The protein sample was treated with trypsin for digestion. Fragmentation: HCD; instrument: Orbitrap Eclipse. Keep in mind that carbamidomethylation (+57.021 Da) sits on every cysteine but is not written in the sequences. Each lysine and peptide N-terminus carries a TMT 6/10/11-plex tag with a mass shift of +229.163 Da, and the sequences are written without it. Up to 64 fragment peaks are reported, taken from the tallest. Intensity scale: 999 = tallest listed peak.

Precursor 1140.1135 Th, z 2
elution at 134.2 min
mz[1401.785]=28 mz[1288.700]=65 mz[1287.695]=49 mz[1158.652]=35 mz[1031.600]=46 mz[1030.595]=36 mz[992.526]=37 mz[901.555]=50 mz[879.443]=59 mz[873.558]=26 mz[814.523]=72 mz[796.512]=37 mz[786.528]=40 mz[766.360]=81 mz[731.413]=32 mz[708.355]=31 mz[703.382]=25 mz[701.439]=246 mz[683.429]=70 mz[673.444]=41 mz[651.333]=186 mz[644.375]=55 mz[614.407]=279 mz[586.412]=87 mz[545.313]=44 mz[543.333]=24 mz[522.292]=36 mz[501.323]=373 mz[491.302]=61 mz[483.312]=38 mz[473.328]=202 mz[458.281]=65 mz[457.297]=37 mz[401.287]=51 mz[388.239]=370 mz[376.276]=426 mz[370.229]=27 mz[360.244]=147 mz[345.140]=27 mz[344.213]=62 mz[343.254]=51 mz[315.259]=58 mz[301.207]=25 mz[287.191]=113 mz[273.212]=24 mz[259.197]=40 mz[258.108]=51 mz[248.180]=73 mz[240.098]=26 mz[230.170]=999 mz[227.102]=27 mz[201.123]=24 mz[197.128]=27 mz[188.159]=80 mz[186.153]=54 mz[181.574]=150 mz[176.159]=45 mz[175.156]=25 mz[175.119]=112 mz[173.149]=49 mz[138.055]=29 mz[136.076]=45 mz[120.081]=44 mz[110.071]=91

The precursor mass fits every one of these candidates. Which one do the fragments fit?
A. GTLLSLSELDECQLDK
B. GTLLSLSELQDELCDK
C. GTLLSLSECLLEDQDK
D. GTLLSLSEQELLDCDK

D - GTLLSLSEQELLDCDK.

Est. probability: 99%
What each peak is: y1+ = 376.276, y2+ = 491.302, y3+ = 651.333, y4+ = 766.360, y5+ = 879.443, y6+ = 992.526, b1+ = 287.191, b2+ = 388.239, b3+ = 501.323, b4+ = 614.407, b5+ = 701.439, b6+ = 814.523, b7+ = 901.555, b8+ = 1030.595, b9+ = 1158.652, b10+ = 1287.695, b2-H2O+ = 370.229, b3-H2O+ = 483.312, b5-H2O+ = 683.429, b6-H2O+ = 796.512, a1+ = 259.197, a2+ = 360.244, a3+ = 473.328, a4+ = 586.412, a5+ = 673.444, a6+ = 786.528, a7+ = 873.558, internal LS = 201.123, internal EQ-H2O = 240.098, internal EQ = 258.108, internal SEQ = 345.140, tag ion = 230.170, b8+ isotope = 1031.600, b10+ isotope = 1288.700